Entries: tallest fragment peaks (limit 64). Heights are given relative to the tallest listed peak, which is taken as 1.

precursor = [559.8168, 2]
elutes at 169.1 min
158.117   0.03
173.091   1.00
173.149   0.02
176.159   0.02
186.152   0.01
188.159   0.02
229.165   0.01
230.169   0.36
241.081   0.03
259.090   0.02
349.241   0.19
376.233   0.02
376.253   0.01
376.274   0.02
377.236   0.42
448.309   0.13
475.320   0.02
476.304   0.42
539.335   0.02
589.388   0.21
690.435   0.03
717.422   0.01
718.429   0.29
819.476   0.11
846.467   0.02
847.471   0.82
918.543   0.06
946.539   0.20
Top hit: [TMT6plex]-FVIEEVPG, probability 0.99
Elemental formula: C50[13C]4H84N9[15N]O15
Calculated monoisotopic mass: 1117.6222 Da
Intensity explained: 95%
Observed mass: 1117.619 Da
Cleavage: one end was not made by the enzyme
Annotated peaks: 173.091 y2 | 230.169 cleaved tag | 241.081 internal EE-18 | 259.090 internal EE | 349.241 a1 | 377.236 b1 | 448.309 a2 | 476.304 b2 | 589.388 b3 | 690.435 a4 | 718.429 b4 | 819.476 a5 | 847.471 b5 | 918.543 a6 | 946.539 b6

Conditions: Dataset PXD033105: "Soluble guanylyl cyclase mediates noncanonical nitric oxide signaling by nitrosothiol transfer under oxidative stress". The study covers Mus musculus and Rattus norvegicus. Digestion protease: trypsin. Acquisition was done on Q Exactive HF.